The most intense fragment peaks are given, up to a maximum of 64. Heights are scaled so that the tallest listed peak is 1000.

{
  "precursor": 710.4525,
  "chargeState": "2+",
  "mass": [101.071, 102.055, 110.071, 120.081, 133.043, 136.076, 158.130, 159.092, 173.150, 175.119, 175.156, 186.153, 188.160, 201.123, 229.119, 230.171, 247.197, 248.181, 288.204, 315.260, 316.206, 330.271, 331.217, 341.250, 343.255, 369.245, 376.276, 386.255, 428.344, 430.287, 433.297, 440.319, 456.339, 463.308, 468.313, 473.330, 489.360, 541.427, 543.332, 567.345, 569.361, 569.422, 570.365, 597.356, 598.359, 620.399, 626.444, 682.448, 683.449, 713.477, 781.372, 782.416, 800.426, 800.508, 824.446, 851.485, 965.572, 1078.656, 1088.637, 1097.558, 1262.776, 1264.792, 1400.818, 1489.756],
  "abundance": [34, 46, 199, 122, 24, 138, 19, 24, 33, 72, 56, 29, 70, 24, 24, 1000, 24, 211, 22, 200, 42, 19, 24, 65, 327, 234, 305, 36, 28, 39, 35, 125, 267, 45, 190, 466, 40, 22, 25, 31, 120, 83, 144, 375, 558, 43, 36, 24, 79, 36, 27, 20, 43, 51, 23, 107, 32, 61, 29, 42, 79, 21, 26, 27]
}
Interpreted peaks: immonium F = 120.08, tag ion = 230.17, a1+ = 315.26, b1+ = 343.26, y1+ = 376.28, a2+ = 428.34, b2+ = 456.34, y2+ = 473.33, a3+ = 541.43, b3+ = 569.42, y3+ = 620.40, b4+ = 626.44, b5+ = 713.48, b6+ = 800.51, y6+ = 851.49
Rank 1: [+229.1629]-ILIGSSFPK[+229.1629] (almost certain, 99%)
Error: +0.1 ppm
Explained intensity: 45%
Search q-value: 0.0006
Protein: Protein-arginine deiminase type-1 (PADI1, Q9ULC6)
Protein positions: 430-438
Protein's organism: Homo sapiens
Neutral mass: 1418.890 Da

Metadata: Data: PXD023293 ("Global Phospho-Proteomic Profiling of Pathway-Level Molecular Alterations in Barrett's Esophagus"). organism=Homo sapiens. Experimental condition: material: esophageal biopsy; multiplexed: Barrett's esophagus, paired adjacent normal and non-Barrett's control biopsies. The peptides result from digestion with trypsin. Acquired on Q Exactive HF-X. These are deconvoluted peaks, so an ion of higher charge, the precursor included, can appear at its 1+ m/z.